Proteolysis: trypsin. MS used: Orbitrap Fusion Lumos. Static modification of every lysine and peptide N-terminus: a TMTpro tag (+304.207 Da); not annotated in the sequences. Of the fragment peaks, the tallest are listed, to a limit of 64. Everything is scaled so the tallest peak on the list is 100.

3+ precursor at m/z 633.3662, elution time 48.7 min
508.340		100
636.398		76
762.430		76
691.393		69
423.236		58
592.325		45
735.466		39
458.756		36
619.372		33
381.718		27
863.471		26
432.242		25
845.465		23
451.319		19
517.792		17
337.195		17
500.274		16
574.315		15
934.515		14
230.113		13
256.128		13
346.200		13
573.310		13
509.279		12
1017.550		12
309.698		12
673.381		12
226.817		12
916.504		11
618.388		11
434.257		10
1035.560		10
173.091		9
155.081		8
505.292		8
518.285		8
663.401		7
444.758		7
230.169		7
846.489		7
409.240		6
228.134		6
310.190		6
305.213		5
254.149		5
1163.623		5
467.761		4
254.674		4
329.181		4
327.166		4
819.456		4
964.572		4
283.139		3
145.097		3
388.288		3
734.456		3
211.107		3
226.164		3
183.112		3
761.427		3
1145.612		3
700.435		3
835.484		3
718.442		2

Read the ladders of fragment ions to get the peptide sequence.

The precursor's neutral mass is 1897.077 Da, given m/z 633.3662 and charge 3+.

We read the y series from the C-terminus, starting from water plus a proton (19.018):
y1 451.319: +432.301 = K(+304.21)
y2 508.340: +57.021 = G
y3 636.398: +128.058 = Q
y4 735.466: +99.068 = V
y6 964.572: +229.106 = a gap, perhaps Q + T
From the last y ion to the whole peptide (MH+): 933.51 = a gap of unknown composition

b series (read from the N-terminus; start 1.007, a proton):
b1 434.257: +433.250 = E with the terminal +304.21
b2 505.292: +71.035 = A
b3 592.325: +87.033 = S
b4 691.393: +99.068 = V
b5 762.430: +71.037 = A
b6 863.471: +101.041 = T
b7 934.515: +71.044 = A
b8 1035.560: +101.045 = T
b9 1163.623: +128.063 = Q

Match = EASVATATQVQGK, mass (calc.) = 1897.077 Da.

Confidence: 99%
Identified fragments: internal AT-CO 145.097 | internal AT-H2O 155.081 | internal AT 173.091 | y1 2+ 226.164 | internal QV 228.134 | internal TQ 230.113 | y2 2+ 254.674 | tag ion 305.213 | y3-NH3 2+ 310.190 | internal TQV 329.181 | b1 434.257 | y1 451.319 | b2 505.292 | y2 508.340 | b3-H2O 574.315 | b3 592.325 | y3-H2O 618.388 | y3-NH3 619.372 | y3 636.398 | a4 663.401 | b4-H2O 673.381 | b4 691.393 | y4-NH3 718.442 | y4 735.466 | b5 762.430 | a6 835.484 | b6-H2O 845.465 | b6 863.471 | b7-H2O 916.504 | b7 934.515 | y6 964.572 | b8-H2O 1017.550 | b8 1035.560 | b9-H2O 1145.612 | b9 1163.623